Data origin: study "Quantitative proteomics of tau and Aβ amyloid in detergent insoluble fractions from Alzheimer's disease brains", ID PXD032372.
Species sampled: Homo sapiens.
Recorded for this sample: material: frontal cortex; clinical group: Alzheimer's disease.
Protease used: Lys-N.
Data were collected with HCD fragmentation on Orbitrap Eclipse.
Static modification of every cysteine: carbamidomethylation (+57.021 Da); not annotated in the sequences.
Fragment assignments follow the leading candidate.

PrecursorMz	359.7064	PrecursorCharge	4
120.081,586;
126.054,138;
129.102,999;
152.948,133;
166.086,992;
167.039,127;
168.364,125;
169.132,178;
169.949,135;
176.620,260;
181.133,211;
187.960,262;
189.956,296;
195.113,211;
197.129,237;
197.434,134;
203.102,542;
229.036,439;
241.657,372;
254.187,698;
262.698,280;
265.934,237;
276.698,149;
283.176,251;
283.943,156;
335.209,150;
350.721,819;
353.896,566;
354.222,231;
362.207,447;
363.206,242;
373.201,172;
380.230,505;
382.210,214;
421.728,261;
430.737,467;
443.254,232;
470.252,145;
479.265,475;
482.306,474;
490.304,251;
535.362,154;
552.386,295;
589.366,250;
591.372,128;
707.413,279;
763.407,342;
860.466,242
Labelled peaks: 203.102 y_2 +PS | 763.407 y_7 | 382.210 y_7^2 | 860.466 y_8 +P | 430.737 y_8^2 | 479.265 y_9^2 +P | 283.176 b_3 +KGP | 380.230 b_4 +P | 373.201 y_7-H2O^2 | 421.728 y_8-H2O^2 | 470.252 y_9-H2O^2 | 363.206 b_4-NH3
What it could be:
1. KGPPVPPPPKHTPS (90%)
Theoretical neutral mass: 1434.7983 Da | Bonds covered: 6 of 13 | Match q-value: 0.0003 | Protein's organism: Homo sapiens | Observed mass: 1434.796 Da | Order not fixed by the main ion series: K1-P3, P8-T12, P13-S14